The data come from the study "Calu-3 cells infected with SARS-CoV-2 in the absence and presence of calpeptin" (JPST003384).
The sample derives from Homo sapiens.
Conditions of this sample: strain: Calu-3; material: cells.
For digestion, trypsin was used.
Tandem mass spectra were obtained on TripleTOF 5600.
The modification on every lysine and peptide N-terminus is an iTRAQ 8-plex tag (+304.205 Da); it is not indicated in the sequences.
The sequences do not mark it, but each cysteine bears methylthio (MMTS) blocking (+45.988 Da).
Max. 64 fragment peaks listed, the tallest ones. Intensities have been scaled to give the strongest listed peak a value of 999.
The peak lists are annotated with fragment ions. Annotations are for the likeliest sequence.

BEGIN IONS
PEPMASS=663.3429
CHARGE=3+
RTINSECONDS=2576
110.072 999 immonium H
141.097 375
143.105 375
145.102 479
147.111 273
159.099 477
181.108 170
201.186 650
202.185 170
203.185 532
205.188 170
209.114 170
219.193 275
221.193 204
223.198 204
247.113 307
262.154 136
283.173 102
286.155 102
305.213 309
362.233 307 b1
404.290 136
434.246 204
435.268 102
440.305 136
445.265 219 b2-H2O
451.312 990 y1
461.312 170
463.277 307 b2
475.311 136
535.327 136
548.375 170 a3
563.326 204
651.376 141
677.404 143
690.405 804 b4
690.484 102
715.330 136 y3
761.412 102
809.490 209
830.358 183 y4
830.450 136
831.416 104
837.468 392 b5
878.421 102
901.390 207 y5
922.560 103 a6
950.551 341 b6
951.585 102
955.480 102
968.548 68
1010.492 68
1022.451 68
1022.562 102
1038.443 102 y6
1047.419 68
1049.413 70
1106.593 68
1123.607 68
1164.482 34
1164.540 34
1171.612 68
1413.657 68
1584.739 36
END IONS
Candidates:
- GTINFLHADCDK 99%
Modified residues: only the fixed ones; Error: -2.4 ppm; Bond coverage: 9 of 11; Protein's organism: Homo sapiens; Precursor neutral mass: 1987.007 Da; Residues the ladder does not order: I3-N4, C10-D11